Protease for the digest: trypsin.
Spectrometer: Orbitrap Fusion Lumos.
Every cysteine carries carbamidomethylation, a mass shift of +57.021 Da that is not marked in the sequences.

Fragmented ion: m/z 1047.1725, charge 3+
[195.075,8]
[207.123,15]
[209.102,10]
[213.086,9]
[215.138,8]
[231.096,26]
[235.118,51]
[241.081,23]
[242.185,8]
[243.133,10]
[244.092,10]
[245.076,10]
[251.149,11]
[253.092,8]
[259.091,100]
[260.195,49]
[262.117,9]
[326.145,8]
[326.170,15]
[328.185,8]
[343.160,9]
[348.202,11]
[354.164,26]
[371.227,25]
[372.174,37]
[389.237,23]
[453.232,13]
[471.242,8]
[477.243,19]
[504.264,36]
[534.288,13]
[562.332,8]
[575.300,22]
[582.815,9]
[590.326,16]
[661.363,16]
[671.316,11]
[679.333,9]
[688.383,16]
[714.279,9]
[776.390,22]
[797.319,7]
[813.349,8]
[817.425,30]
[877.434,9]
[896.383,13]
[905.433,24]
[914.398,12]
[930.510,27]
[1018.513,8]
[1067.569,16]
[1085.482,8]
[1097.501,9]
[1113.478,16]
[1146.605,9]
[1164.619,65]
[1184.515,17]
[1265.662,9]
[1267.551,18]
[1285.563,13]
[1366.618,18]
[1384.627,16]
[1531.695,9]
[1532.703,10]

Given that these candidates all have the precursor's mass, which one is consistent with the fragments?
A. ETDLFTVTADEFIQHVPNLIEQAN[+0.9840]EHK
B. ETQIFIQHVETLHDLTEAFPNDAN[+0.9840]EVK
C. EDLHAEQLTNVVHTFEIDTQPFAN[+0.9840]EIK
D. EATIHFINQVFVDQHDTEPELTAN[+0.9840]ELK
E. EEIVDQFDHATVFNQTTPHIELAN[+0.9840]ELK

EEIVDQFDHATVFNQTTPHIELAN[+0.9840]ELK (E).

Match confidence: very strong, 99%
Explained peaks:
int PH-CO 207.123
int HA 209.102
int EI-CO 215.138
a2 231.096
int PH 235.118
b2-H2O 241.081
y2-H2O 242.185
int EI 243.133
int DQ 244.092
int N[+0.9840]E 245.076
int HI 251.149
int DH 253.092
b2 259.091
y2 260.195
int FN 262.117
int IVD 328.185
int VDQ 343.160
int PHI 348.202
b3-H2O 354.164
y3-H2O 371.227
b3 372.174
y3 389.237
b4-H2O 453.232
b4 471.242
int PHIE 477.243
y4 504.264
y9^2 534.288
y5 575.300
y10^2 582.815
int PHIEL 590.326
int PHIELA 661.363
y6 688.383
y7 817.425
y8 930.510
y9 1067.569
a9 1085.482
b9 1113.478
y10-H2O 1146.605
y10 1164.619
b10 1184.515
y11 1265.662
b11-H2O 1267.551
b11 1285.563
b12-H2O 1366.618
b12 1384.627
b13 1531.695
b13+i 1532.703